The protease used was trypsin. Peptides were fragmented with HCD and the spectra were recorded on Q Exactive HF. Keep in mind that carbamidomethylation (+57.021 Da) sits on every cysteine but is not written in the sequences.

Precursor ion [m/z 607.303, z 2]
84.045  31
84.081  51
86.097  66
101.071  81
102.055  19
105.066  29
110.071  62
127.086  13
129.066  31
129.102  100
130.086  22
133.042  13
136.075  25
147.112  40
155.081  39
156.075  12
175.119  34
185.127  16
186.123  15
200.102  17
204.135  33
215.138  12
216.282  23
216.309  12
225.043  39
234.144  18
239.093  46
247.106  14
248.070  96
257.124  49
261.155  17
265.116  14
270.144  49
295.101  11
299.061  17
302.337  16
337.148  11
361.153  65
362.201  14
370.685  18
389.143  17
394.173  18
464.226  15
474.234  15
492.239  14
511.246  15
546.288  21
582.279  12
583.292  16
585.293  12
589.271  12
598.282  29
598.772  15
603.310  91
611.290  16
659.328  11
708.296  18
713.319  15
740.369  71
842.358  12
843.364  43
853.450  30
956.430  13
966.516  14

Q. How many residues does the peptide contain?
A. It has 12 residues.

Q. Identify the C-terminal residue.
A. Lysine, symbol K.

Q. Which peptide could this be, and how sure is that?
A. SCILHGPSGTGK (confidence 0.99)

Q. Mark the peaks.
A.
- y1, 147.112
- y2, 204.135
- y4, 362.201
- y6, 546.288
- y7, 603.310
- y8, 740.369
- y8 2+, 370.685
- y9, 853.450
- b2, 248.070
- b3, 361.153
- b4, 474.234
- b5, 611.290
- y1-H2O, 129.102
- y1-NH3, 130.086
- y2-H2O, 186.123
- y7-H2O, 585.293
- immonium K-NH3, 84.081
- immonium L/I, 86.097
- immonium H, 110.071
- immonium C(cam), 133.042

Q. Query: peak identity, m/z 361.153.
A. m/z 361.153 = b3; the first 3 residues (SCI), charge 1+.

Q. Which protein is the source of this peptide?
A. Putative 26S proteasome ATPase subunit S4/P45 (QR46_3557, A0A132NR19), residues 252 to 263.